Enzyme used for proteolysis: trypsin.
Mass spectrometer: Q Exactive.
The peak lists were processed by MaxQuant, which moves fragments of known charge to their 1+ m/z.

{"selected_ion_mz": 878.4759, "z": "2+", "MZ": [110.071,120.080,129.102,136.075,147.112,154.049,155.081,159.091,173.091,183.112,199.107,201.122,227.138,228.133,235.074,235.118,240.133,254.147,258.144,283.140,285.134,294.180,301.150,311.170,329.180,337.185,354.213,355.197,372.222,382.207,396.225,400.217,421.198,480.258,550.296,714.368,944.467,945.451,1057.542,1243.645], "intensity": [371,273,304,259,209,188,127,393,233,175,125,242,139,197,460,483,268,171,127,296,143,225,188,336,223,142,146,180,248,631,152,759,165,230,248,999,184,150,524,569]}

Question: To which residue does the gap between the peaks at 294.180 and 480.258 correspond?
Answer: The gap comes to 186.078. The residue that fits is tryptophan (W), residue mass 186.079.

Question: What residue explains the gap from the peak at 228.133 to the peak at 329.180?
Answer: Observed difference: 101.047. Matching residue: threonine (T). Residue mass: 101.048.

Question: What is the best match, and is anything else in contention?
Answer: AGVTAISVLTEPHWFK
Probability: 99%
Not ruled out: n/a

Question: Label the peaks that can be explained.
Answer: 147.112 y1; 294.180 y2; 480.258 y3; 714.368 y5; 1057.542 y8; 1243.645 y10; 228.133 b3; 329.180 b4; 400.217 b5; 129.102 y1-H2O; 311.170 b4-H2O; 382.207 b5-H2O; 372.222 a5; 155.081 internal TA-H2O; 173.091 internal TA; 183.112 internal VT-H2O; 201.122 internal VT; 235.118 internal PH; 240.133 internal GVT-H2O; 258.144 internal GVT; 421.198 internal PHW; 110.071 imm H; 120.080 imm F; 159.091 imm W